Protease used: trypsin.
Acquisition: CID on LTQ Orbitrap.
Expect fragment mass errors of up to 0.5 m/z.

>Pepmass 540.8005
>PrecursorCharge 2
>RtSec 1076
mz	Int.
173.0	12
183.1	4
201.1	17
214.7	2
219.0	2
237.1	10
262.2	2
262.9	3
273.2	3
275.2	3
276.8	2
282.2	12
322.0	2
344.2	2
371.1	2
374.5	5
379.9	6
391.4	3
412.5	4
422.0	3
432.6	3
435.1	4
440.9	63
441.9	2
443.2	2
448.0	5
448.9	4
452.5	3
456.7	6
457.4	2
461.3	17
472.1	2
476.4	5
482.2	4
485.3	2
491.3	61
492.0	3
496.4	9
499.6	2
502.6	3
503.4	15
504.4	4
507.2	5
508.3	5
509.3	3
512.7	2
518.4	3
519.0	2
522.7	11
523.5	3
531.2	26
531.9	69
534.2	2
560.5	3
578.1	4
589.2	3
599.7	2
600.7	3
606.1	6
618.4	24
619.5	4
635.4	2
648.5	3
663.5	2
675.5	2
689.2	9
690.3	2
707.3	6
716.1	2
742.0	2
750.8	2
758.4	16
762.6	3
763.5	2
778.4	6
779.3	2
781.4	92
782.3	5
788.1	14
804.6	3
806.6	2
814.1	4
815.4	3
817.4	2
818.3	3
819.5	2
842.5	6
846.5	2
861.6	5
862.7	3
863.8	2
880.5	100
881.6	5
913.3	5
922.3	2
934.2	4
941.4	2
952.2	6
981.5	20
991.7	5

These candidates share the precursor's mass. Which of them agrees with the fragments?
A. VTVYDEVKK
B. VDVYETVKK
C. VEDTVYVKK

A fits best. Matched b and y ions: 15 for A, 9 for B and 8 for C.

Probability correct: 0.99
Matched peaks: 173.0 [a2], 183.1 [b2-H2O], 201.1 [b2], 275.2 [y2], 282.2 [b3-H2O], 440.9 [y7^2], 485.3 [y4-H2O], 491.3 [y8^2], 503.4 [y4], 504.4 [y4 M+1], 531.9 [parent-H2O^2], 618.4 [y5], 619.5 [y5 M+1], 689.2 [b6-H2O], 690.3 [b6-H2O M+1], 707.3 [b6], 778.4 [a7], 781.4 [y6], 782.3 [y6 M+1], 880.5 [y7], 881.6 [y7 M+1], 981.5 [y8]